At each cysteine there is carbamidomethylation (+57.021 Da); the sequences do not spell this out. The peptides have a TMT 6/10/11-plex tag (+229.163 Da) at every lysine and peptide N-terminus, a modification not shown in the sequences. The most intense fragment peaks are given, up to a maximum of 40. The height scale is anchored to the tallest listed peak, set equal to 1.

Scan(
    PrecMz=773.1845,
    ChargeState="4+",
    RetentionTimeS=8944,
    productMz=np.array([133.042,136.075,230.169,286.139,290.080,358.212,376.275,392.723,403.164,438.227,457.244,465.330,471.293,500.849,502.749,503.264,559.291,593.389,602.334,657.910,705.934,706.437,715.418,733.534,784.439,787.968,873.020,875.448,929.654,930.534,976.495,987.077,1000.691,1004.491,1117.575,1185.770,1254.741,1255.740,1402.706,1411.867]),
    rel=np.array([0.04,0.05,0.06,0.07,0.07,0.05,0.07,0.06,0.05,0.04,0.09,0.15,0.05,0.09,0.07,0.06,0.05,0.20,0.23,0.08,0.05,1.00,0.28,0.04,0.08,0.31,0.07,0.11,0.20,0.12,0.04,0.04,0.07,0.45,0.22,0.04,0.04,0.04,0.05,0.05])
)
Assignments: 376.275 [y1 +K] | 733.534 [y2 +K] | 929.654 [y4 +PV] | 465.330 [y4 2+] | 1000.691 [y5 +A] | 500.849 [y5 2+] | 1185.770 [y7 +GQ] | 593.389 [y7 2+] | 657.910 [y8 2+ +E] | 1411.867 [y9 +P] | 706.437 [y9 2+] | 471.293 [y9 3+] | 787.968 [y10 2+ +Y] | 873.020 [y12 2+ +GL] | 930.534 [y13 2+ +N[Deamidated]] | 987.077 [y14 2+ +I] | 503.264 [b3 +DGT] | 602.334 [b4 +V] | 715.418 [b5 +L] | 875.448 [b6 +C] | 1004.491 [b7 +E] | 1117.575 [b8 +L] | 1402.706 [b11 +IN[Deamidated]G] | 976.495 [a7] | 286.139 [internal-IN[Deamidated]G] | 290.080 [internal-CE] | 403.164 [internal-LCE] | 133.042 [immonium C(cam)] | 136.075 [immonium Y] | 230.169 [cleaved tag]
Top hit: DGTVLCELIN[Deamidated]GLYPEGQAPVKK
Probability: 99%
Competing matches: none in contention
Mods: deamidation on N10; Molecular formula: C130[13C]12H232N29[15N]3O41S; Precursor mass error: +0.1 ppm; Intensity explained: 88%; Bond coverage: 17 of 21; Organism: Felis catus; Order taken from the database: D1-T3, G16-Q17, P19-V20

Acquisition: Sampled organism(s): Felis catus. The sample: material: kidney medulla. Digest: trypsin. Mass spectrometer: Orbitrap Fusion Lumos.